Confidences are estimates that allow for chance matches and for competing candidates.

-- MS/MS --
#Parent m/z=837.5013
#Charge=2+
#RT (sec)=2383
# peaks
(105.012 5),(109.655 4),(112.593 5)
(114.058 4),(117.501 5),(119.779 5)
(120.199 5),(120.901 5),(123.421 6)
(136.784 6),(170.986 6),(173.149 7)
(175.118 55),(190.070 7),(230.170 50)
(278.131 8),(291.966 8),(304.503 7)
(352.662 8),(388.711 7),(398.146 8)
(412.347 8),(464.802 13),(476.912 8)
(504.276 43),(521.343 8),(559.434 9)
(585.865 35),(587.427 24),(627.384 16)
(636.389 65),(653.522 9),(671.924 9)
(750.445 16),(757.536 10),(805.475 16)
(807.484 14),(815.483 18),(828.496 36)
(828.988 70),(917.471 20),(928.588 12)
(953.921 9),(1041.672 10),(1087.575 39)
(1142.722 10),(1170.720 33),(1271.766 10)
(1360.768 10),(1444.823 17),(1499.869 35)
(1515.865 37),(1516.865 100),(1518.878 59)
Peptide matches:
1. (tmt)-K(tmt)GIGNLETVER	firm, 99%
PTMs: a TMT 6/10/11-plex tag on the N-terminus and a TMT 6/10/11-plex tag on K1 | Formula: C67[13C]8H130N18[15N]2O22 | Calculated mass: 1672.9878 Da | Intensity explained: 59% | Backbone bonds with an ion: 7 of 10 | Source protein: Sulfotransferase (LOC101091113, A0ABI7XJ22) | Organism: Felis catus | Residues the ladder does not order: G2-I3, G4-N5, V9-E10
Explained peaks: 175.118: y1 | 504.276: y4 | 917.471: y8 | 1087.575: y10 | 587.427: b1 | 757.536: b3 | 928.588: b5 | 464.802: b5^2 | 1041.672: b6 | 521.343: b6^2 | 1170.720: b7 | 585.865: b7^2 | 1271.766: b8 | 636.389: b8^2 | 1499.869: b10 | 750.445: b10^2 | 627.384: b8-H2O^2 | 559.434: a1 | 1142.722: a7 | 828.496: prec-H2O^2 | 828.988: prec-NH3^2 | 230.170: intact tag

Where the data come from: The sample analysed here came from Felis catus. The digest was prepared with trypsin. Instrument: Orbitrap Fusion Lumos.